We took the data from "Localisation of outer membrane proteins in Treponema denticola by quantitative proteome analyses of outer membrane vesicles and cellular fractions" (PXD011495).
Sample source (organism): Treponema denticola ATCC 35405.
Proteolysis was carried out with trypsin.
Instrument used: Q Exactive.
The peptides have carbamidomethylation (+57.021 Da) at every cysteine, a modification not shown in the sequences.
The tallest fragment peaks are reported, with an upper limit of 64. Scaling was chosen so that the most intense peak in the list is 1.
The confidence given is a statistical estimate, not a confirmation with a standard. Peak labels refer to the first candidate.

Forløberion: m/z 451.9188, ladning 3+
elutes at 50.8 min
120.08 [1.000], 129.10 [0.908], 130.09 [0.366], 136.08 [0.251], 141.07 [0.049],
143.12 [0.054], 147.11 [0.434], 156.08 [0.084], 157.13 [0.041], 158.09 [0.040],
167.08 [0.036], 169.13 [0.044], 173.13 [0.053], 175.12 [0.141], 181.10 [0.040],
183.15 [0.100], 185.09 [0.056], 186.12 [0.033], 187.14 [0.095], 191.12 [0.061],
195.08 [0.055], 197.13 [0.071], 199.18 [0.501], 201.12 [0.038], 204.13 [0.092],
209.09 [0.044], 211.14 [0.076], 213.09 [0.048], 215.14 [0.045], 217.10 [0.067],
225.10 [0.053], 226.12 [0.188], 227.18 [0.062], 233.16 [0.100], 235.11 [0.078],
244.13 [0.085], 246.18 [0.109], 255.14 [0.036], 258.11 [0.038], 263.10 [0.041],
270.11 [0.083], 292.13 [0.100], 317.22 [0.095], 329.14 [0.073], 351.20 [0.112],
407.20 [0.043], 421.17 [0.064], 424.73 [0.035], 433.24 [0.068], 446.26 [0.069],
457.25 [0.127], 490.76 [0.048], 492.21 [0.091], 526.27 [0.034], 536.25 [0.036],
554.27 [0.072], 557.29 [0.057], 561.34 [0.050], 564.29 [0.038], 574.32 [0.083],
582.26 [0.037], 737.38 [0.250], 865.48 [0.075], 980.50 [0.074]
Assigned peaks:
m/z 120.08: imm F
m/z 129.10: y1-H2O
m/z 130.09: y1-NH3
m/z 136.08: imm Y
m/z 147.11: y1
m/z 199.18: a2
m/z 227.18: b2
m/z 235.11: FD-CO internal
m/z 244.13: DK internal
m/z 246.18: y2
m/z 258.11: QE internal
m/z 263.10: FD internal
m/z 292.13: YQ internal
m/z 317.22: y3
m/z 329.14: QEA internal
m/z 421.17: YQE internal
m/z 424.73: y7-NH3²⁺
m/z 433.24: y7²⁺
m/z 446.26: y4
m/z 490.76: y8²⁺
m/z 492.21: YQEA internal
m/z 557.29: y5-NH3
m/z 564.29: y9²⁺
m/z 574.32: y5
m/z 737.38: y6
m/z 865.48: y7
m/z 980.50: y8
Rank 1: IIFDKYQEAVK
Confidence: 0.99
Mods: none; Formula: C64H100N14O18; Monoisotopic mass: 1352.7340 Da; Taxon: Treponema denticola; Measured neutral mass: 1352.735 Da